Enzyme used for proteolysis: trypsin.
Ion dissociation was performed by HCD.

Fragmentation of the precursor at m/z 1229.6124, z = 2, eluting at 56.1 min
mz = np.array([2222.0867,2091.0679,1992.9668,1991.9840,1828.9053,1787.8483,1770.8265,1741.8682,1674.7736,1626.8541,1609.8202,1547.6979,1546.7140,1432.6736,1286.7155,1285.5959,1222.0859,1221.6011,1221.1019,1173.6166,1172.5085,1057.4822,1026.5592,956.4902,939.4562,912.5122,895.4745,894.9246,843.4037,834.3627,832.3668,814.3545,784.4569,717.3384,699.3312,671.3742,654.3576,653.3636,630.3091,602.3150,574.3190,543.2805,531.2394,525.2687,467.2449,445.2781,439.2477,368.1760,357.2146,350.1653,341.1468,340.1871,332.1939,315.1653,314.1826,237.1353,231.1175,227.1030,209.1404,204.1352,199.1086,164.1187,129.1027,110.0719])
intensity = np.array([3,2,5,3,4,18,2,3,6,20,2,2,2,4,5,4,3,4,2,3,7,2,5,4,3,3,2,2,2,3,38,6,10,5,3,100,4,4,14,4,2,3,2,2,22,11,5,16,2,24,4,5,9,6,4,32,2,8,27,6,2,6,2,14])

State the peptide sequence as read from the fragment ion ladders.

From precursor m/z 1229.6124 and charge 2+, the neutral mass comes to 2457.210 Da.

Beginning at water plus a proton (19.018), read the y ions from the C-terminus:
y2 204.1352: +185.1174 = a gap that fits G + K (order open)
y3 332.1939: +128.0587 = Q
y4 445.2781: +113.0842 = L/I
y5 574.3190: +129.0409 = E
y6 671.3742: +97.0552 = P
y7 784.4569: +113.0827 = L/I
y8 912.5122: +128.0553 = Q
y9 1026.5592: +114.0470 = N
y10 1173.6166: +147.0574 = F
y11 1286.7155: +113.0989 = L/I
y ion 1626.8541: +340.1386 = a gap of unknown composition
y ion 1741.8682: +115.0141 = D
y ion 1828.9053: +87.0371 = S
y ion 1991.9840: +163.0787 = Y
y ion 2091.0679: +99.0839 = V
Intact peptide (MH+) less the final y ion: 367.15 = a gap of unknown composition

From the N-terminus, the b series, with one proton (1.007) as its origin:
b2 237.1353: +236.1280 = a gap that fits H + V (order open)
b3 368.1760: +131.0407 = M
b4 467.2449: +99.0689 = V
b5 630.3091: +163.0642 = Y
b6 717.3384: +87.0293 = S
b7 832.3668: +115.0284 = D
b9 1057.4822: +225.1154 = a gap that fits P + Q (order open)
b10 1172.5085: +115.0263 = D
b11 1285.5959: +113.0874 = L/I
b12 1432.6736: +147.0777 = F
b13 1546.7140: +114.0404 = N
b14 1674.7736: +128.0596 = Q
b15 1787.8483: +113.0747 = L/I

Partial sequence: [236.1280]MVYSD[225.1154]DLFNQLPELQ[185.1174]. Each L may be isoleucine.

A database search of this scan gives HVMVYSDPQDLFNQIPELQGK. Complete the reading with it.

- HV: calculated 236.127, observed 236.1280
- PQ: calculated 225.111, observed 225.1154
- GK: calculated 185.116, observed 185.1174
Peptide mass: 2457.200 Da (calculated).

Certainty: almost certain, 99%
Peak annotations: [(110.07, "H immonium"), (129.10, "y1-H2O"), (199.11, "internal PE-CO"), (204.14, "y2"), (209.14, "a2"), (227.10, "internal PE"), (231.12, "internal VM"), (237.14, "b2"), (314.18, "y3-H2O"), (315.17, "y3-NH3"), (332.19, "y3"), (340.19, "internal IPE"), (341.15, "internal DPQ"), (350.17, "b3-H2O"), (368.18, "b3"), (439.25, "a4"), (445.28, "y4"), (467.24, "b4"), (525.27, "internal PELQG"), (574.32, "y5"), (602.32, "a5"), (630.31, "b5"), (653.36, "y6-H2O"), (671.37, "y6"), (699.33, "b6-H2O"), (717.34, "b6"), (784.46, "y7"), (814.35, "b7-H2O"), (832.37, "b7"), (912.51, "y8"), (1026.56, "y9"), (1057.48, "b9"), (1172.51, "b10"), (1173.62, "y10"), (1221.10, "parent-NH3 2+"), (1221.60, "parent-NH3 2+ isotope"), (1285.60, "b11"), (1286.72, "y11"), (1432.67, "b12"), (1546.71, "b13"), (1609.82, "y14-NH3"), (1626.85, "y14"), (1674.77, "b14"), (1741.87, "y15"), (1770.83, "b15-NH3"), (1787.85, "b15"), (1828.91, "y16"), (1991.98, "y17"), (2091.07, "y18"), (2222.09, "y19")]